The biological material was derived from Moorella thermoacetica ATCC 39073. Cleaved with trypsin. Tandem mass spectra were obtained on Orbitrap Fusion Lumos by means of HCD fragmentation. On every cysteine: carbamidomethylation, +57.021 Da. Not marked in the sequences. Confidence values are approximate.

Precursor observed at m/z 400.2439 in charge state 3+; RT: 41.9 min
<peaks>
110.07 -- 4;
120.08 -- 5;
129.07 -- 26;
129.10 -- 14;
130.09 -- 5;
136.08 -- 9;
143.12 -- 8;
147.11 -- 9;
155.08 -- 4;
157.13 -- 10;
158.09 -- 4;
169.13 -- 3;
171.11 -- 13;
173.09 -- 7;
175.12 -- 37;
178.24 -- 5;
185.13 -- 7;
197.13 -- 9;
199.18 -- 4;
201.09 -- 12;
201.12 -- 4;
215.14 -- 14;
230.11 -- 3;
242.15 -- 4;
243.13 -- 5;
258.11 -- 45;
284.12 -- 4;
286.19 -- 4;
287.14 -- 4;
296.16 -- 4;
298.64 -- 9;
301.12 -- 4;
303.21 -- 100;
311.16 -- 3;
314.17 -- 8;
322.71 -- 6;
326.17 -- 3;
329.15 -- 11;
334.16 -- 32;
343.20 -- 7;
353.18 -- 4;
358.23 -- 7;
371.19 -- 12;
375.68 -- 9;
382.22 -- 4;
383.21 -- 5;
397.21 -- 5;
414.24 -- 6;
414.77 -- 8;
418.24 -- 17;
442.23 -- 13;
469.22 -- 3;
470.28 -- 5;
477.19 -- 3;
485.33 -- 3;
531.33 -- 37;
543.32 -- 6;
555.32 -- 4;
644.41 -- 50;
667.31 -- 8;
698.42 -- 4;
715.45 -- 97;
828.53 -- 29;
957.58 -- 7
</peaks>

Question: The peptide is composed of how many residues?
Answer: It contains 11 residues.

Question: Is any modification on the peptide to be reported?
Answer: None.

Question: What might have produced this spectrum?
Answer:
  IGAEIAIIDKR (99%)

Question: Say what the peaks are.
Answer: {"y1": 175.12, "y2": 303.21, "y3": 418.24, "y4": 531.33, "y5": 644.41, "y5 2+": 322.71, "y6": 715.45, "y6 2+": 358.23, "y7": 828.53, "y7 2+": 414.77, "y8": 957.58, "y10 2+": 543.32, "b2": 171.11, "b3": 242.15, "b4": 371.19, "b6": 555.32, "y1-NH3": 158.09, "y2-NH3": 286.19, "y6-NH3": 698.42, "y8-H2O 2+": 470.28, "b4-H2O": 353.18, "a2": 143.12, "a4": 343.20, "internal GA": 129.07, "internal IA-CO": 157.13, "internal AE-CO": 173.09, "internal IA": 185.13, "internal AE": 201.09, "internal EI-CO": 215.14, "internal EI": 243.13, "internal GAE": 258.11, "internal AEI-H2O": 296.16, "internal AEI": 314.17}